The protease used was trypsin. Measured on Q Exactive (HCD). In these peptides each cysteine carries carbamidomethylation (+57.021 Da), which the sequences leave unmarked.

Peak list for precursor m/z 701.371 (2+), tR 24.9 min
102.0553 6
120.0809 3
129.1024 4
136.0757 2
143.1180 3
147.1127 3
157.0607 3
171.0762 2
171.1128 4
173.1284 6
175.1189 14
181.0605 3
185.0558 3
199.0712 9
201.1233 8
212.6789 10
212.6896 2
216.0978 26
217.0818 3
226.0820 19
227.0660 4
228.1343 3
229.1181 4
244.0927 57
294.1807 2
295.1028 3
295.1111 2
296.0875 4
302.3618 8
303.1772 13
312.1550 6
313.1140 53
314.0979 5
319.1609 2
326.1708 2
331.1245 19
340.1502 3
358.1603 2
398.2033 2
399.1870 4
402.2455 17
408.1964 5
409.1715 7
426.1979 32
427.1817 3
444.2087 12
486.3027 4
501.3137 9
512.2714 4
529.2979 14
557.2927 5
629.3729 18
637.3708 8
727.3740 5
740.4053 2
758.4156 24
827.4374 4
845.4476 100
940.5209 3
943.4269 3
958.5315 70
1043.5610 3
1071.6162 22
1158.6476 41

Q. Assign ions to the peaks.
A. 175.1189 y1 +R, 303.1772 y2 +Q, 402.2455 y3 +V, 501.3137 y4 +V, 629.3729 y5 +Q, 758.4156 y6 +E, 845.4476 y7 +S, 958.5315 y8 +L, 1071.6162 y9 +L, 1158.6476 y10 +S, 244.0927 b2 +NE, 331.1245 b3 +S, 444.2087 b4 +L, 557.2927 b5 +L, 740.4053 y6-18, 827.4374 y7-18, 940.5209 y8-18, 226.0820 b2-18, 227.0660 b2-17, 313.1140 b3-18, 314.0979 b3-17, 426.1979 b4-18, 427.1817 b4-17, 216.0978 a2, 529.2979 a5, 173.1284 internal-SL-28, 199.0712 internal-ES-18, 201.1233 internal-SL, 217.0818 internal-ES, 228.1343 internal-QV, 102.0553 immonium E

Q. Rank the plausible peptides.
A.
- NESLLSEQVVQR | very high

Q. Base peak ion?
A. At m/z 845.4476 the ion is y7, which denotes the last 7 residues (SEQVVQR), charge 1+.

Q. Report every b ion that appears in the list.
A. b2, b3, b4 and b5.

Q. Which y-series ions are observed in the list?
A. y1, y2, y3, y4, y5, y6, y7, y8, y9 and y10.

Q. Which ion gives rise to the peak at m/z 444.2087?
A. It is b4 at m/z 444.2087: the first 4 residues (NESL), charge 1+.